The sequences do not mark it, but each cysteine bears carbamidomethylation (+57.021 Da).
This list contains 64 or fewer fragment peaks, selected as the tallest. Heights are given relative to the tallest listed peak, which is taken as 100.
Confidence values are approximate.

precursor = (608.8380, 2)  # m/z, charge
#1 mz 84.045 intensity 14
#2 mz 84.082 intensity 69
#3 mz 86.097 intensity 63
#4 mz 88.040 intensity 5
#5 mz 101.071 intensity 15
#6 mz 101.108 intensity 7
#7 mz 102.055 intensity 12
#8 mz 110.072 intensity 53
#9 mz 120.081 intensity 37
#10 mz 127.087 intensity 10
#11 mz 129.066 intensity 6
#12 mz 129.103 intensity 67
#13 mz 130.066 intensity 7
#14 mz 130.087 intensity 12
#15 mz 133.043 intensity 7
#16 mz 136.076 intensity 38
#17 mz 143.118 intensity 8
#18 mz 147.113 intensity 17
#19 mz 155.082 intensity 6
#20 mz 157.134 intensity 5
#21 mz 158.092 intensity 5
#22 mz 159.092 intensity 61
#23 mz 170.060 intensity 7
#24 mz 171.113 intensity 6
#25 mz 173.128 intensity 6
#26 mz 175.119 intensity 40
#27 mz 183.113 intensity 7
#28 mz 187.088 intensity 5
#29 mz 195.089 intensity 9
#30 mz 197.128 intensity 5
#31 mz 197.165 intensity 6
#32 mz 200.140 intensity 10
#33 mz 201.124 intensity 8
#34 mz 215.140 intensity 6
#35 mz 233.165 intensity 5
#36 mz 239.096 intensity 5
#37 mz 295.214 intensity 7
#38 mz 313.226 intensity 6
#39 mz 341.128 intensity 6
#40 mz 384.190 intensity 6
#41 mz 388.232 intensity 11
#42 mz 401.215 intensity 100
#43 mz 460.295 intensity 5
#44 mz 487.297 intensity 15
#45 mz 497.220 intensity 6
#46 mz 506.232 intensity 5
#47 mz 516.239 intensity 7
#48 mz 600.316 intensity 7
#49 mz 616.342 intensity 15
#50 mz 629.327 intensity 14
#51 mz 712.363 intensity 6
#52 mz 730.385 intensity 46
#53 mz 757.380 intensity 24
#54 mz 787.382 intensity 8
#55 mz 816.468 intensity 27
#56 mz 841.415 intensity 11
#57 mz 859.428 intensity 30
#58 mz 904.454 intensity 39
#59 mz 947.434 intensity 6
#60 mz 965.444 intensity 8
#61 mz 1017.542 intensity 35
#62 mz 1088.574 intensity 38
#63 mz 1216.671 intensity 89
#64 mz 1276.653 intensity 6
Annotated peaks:
  175.119 y1 +R
  401.215 y3 +PE
  516.239 y4 +D
  629.327 y5 +L
  757.380 y6 +Q
  904.454 y7 +F
  1017.542 y8 +L
  1088.574 y9 +A
  200.140 b2 +KA
  313.226 b3 +L
  460.295 b4 +F
  816.468 b7 +QLD
  158.092 y1-NH3
  384.190 y3-NH3
  183.113 b2-NH3
  295.214 b3-H2O
  101.108 a1
  600.316 precursor-NH3++
  1216.671 precursor
  84.045 imm(E-H2O)
  84.082 imm(K-NH3)
  86.097 imm(L/I)
  88.040 imm(D)
  101.071 imm(Q)
  102.055 imm(E)
  120.081 imm(F)
Peptide call: KALFQLDPER [60%]; or KAIFQLDPER [35%]
Precursor neutral mass: 1215.661 Da

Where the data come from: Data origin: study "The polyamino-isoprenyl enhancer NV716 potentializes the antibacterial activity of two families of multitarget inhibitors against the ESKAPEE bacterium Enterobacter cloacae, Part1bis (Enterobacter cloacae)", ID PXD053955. Origin (species): Enterobacter cloacae. The sample: strain: ATCC 23355; material: cell lysate; extract: streptavidin enrichment of click-labelled proteins. Proteins were cut into peptides with trypsin. The spectra were recorded on Q Exactive Plus. Charge deconvolution was applied to those fragments whose charge was readable.